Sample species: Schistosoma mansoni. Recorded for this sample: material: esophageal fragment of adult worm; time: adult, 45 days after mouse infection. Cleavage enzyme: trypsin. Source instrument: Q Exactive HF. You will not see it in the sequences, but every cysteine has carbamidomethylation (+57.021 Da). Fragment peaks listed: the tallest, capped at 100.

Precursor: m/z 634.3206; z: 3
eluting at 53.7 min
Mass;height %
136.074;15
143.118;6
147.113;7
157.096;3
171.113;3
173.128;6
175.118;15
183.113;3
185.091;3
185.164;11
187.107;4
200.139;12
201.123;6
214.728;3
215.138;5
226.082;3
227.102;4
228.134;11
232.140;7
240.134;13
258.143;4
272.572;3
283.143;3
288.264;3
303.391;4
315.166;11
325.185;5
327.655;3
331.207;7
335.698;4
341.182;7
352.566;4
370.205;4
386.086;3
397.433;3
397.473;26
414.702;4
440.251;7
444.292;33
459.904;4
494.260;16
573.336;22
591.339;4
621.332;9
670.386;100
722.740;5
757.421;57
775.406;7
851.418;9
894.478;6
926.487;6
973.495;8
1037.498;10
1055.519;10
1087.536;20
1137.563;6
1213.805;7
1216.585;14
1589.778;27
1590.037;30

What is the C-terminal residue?
Arginine [R].

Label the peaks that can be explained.
175.118 = y1; 232.140 = y2; 331.207 = y3; 444.292 = y4; 573.336 = y5; 670.386 = y6; 335.698 = y6(2+); 757.421 = y7; 973.495 = y9; 1087.536 = y10; 1216.585 = y11; 258.143 = b3; 370.205 = y7-H2O(2+); 240.134 = b3-H2O; 341.182 = b4-H2O; 440.251 = b5-H2O; 157.096 = VG internal; 173.128 = SL-CO internal; 183.113 = SL-H2O internal; 185.091 = SP internal; 200.139 = NI-CO internal; 201.123 = SL internal; 215.138 = LT internal; 227.102 = PE internal; 228.134 = NI internal; 315.166 = TVN internal

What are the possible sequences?
GSLTVNIENSESPELVGR
Confidence in the match: highly likely

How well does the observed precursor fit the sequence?
Error -7.3 ppm vs. calculated m/z 634.3252.

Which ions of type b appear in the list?
b3.

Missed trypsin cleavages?
Missed sites: 0.